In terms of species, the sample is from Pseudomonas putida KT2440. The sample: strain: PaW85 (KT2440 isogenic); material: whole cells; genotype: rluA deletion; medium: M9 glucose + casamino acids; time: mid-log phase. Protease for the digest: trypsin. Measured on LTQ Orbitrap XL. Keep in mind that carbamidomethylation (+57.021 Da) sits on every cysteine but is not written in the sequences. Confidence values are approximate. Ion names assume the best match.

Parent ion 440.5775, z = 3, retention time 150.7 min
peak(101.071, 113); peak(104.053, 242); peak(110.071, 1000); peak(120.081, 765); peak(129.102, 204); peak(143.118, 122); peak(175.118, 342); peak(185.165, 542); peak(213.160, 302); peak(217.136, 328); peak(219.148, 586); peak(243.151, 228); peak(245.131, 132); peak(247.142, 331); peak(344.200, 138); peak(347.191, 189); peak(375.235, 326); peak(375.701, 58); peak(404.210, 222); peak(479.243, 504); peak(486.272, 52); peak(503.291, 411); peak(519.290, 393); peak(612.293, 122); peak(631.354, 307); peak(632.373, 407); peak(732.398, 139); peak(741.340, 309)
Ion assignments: 175.118 is y1 +R | 375.235 is y3 +SI | 503.291 is y4 +Q | 631.354 is y6 +GA | 732.398 is y7 +T | 213.160 is b2 +LV | 344.200 is b3 +M | 486.272 is y4-NH3 | 185.165 is a2 | 101.071 is imm Q | 104.053 is imm M
Top candidate: LVMLMTGAQSIR
Conf.: high, 99%
Also possible: none in contention
Mods: none | Precursor mass error: +0.4 ppm | Share of listed intensity explained: 33% | Protein match: Aspartate--tRNA(Asp/Asn) ligase (aspS, Q88NJ4) | Order taken from the database: L1-V2, L4-M5, G7-A8, S10-I11